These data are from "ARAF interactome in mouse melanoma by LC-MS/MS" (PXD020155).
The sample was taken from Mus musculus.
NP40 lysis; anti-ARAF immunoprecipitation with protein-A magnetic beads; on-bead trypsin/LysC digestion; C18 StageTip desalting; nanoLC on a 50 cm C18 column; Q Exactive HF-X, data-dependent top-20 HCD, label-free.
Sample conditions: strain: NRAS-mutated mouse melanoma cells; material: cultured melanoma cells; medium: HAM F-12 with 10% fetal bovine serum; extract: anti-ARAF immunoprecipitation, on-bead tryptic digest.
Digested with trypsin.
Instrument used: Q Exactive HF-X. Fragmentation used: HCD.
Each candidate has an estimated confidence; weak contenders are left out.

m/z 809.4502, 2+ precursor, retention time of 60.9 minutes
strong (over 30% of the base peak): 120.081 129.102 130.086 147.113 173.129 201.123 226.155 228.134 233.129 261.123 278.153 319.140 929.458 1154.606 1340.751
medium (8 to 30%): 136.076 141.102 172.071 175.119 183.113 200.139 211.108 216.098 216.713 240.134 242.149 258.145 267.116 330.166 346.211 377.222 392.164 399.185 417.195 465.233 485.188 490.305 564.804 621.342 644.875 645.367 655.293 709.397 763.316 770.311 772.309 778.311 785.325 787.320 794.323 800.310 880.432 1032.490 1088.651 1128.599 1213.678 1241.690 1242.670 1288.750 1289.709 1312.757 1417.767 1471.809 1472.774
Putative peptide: SLESINSRLQLVMK (almost certain, 99%)
Share of listed intensity explained: 43%
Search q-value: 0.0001
Protein match: Large ribosomal subunit protein eL30 (Rpl30, P62889)
Observed mass: 1616.886 Da
Order not fixed by the main ion series: S1-L2, I5-Q10
Peak labels: {"y1-H2O": 129.10, "a2": 173.13, "y2": 278.15, "y1": 147.11, "y1-NH3": 130.09, "b12": 1340.75, "b2": 201.12, "b2-H2O": 183.11, "b11": 1241.69, "b10": 1128.60, "y3": 377.22, "b10 2+": 564.80, "b11 2+": 621.34, "a12": 1312.76, "b3": 330.17, "y11": 1288.75, "y12 2+": 709.40, "y11 2+": 644.88, "b4-H2O": 399.19, "y4": 490.31, "b4": 417.20}